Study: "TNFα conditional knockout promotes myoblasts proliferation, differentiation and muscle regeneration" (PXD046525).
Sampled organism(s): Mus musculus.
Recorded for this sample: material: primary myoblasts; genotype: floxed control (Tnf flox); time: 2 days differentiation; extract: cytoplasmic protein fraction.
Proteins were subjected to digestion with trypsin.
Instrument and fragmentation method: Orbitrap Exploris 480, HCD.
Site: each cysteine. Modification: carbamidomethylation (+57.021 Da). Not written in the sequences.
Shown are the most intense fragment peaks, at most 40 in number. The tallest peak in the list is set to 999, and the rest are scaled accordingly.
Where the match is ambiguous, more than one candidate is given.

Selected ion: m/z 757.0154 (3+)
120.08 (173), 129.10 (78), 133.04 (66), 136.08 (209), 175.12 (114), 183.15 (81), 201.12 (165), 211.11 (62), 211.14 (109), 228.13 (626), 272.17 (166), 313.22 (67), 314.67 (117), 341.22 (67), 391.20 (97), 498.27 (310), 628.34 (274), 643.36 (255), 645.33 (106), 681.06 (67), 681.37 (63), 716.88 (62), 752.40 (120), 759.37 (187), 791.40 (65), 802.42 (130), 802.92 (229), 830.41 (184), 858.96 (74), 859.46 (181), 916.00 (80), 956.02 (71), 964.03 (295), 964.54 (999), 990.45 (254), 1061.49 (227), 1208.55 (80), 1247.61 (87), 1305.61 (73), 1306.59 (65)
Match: VQYLEDTDPFACANFPEPR (confidence 99%)
PTMs: only the fixed ones; Elemental formula: C101H145N25O33S; Mass error: +3.8 ppm; Explained intensity: 44%; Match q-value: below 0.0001; Protein's organism: Mus musculus; Neutral mass: 2268.024 Da; Order not shown by the fragments: V1-Q2, L4-D8, P16-E17
Interpreted peaks:
120.08 173 imm. F
129.10 78 ?
133.04 66 imm. C(cam)
136.08 209 imm. Y
175.12 114 y1
183.15 81 ?
201.12 165 ?
211.11 62 b2-NH3
211.14 109 ?
228.13 626 b2
272.17 166 y2
313.22 67 ?
314.67 117 ?
341.22 67 ?
391.20 97 b3
498.27 310 y4
628.34 274 ?
643.36 255 ?
645.33 106 y5
681.06 67 ?
681.37 63 ?
716.88 62 ?
752.40 120 ?
759.37 187 y6
791.40 65 ?
802.42 130 ?
802.92 229 ?
830.41 184 y7
858.96 74 ?
859.46 181 ?
916.00 80 ?
956.02 71 ?
964.03 295 ?
964.54 999 ?
990.45 254 y8
1061.49 227 b9
1208.55 80 b10
1247.61 87 ?
1305.61 73 y11
1306.59 65 ?